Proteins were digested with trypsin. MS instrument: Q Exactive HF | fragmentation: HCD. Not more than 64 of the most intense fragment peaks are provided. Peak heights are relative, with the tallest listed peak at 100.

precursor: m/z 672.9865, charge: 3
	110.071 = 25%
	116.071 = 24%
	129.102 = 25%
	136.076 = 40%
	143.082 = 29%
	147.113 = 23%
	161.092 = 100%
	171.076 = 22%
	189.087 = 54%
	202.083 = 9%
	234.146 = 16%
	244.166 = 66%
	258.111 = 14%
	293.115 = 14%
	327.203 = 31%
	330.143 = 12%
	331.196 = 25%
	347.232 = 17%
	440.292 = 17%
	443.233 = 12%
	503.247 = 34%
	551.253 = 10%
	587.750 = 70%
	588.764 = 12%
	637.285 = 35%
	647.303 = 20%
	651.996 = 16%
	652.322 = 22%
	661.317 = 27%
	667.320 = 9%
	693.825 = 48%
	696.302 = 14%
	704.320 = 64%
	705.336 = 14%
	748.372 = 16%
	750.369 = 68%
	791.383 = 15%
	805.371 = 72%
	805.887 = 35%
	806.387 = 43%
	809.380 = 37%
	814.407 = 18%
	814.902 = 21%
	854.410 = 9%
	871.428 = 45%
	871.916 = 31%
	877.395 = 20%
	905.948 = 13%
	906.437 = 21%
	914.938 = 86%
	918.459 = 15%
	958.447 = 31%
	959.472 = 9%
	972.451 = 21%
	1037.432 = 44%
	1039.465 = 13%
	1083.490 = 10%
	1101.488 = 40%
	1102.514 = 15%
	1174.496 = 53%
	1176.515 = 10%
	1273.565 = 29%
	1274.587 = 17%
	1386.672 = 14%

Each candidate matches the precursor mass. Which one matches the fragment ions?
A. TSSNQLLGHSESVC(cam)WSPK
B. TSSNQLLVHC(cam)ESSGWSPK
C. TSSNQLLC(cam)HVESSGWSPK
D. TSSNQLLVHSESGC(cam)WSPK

B, i.e. TSSNQLLVHC(cam)ESSGWSPK. Matched fragment ions of the b and y series: 13 for A, 19 for B, 16 for C and 16 for D.

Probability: 99%
Fragment annotation:
110.071,imm H
129.102,y1-H2O+
147.113,y1+
161.092,a2+
171.076,b2-H2O+
189.087,b2+
202.083,internal-SN
244.166,y2+
258.111,b3-H2O+
330.143,internal-SNQ
331.196,y3+
587.750,y10++
637.285,y11++
661.317,y6+
667.320,precursor-NH3+++
693.825,y12++
748.372,y7+
750.369,y13++
805.887,y14-NH3++
806.387,y14-NH3++ isotope
814.407,y14++
814.902,y14++ isotope
871.428,y15++
877.395,y8+
905.948,y16-H2O++
906.437,y16-NH3++
914.938,y16++
958.447,y17++
1037.432,y9+
1174.496,y10+
1273.565,y11+
1386.672,y12+